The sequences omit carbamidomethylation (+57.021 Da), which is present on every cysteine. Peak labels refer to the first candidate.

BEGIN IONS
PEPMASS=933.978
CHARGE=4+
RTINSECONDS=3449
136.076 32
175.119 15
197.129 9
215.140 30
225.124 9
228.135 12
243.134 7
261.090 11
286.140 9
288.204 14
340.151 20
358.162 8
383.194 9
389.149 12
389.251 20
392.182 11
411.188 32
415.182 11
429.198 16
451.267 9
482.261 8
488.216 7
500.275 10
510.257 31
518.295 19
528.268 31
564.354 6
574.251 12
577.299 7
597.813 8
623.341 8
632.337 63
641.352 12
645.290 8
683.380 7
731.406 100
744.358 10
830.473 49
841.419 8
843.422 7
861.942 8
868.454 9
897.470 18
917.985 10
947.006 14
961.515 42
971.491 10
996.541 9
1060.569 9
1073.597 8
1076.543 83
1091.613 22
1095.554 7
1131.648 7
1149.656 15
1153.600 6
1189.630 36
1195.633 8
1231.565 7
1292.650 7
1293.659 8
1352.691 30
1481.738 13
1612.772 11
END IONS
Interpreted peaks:
731.406 → y6
1076.543 → y9
632.337 → y5
830.473 → y7
961.515 → y8
1189.630 → y10
136.076 → immonium Y
1352.691 → y11
215.140 → a2
340.151 → b3-H2O
389.251 → y3
518.295 → y4
175.119 → y1
288.204 → y2
1481.738 → y12
574.251 → internal PPTYD
392.182 → internal YLD
225.124 → b2-H2O
861.942 → y14++
358.162 → b3
243.134 → b2
First choice: EIDTVLPNK[Carbamyl]APPTYDTVLQLEYLDMVVNETLR, 75%; alternatively [Carbamyl]-EIDTVLPNKAPPTYDTVLQLEYLDMVVNETLR, 15%
From protein: Cytochrome P450 3A7 (CYP3A7, P24462)
Protein's organism: Homo sapiens
Neutral mass: 3731.883 Da

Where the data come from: Sample origin: Homo sapiens. The digestion used trypsin. The fragments were produced by HCD.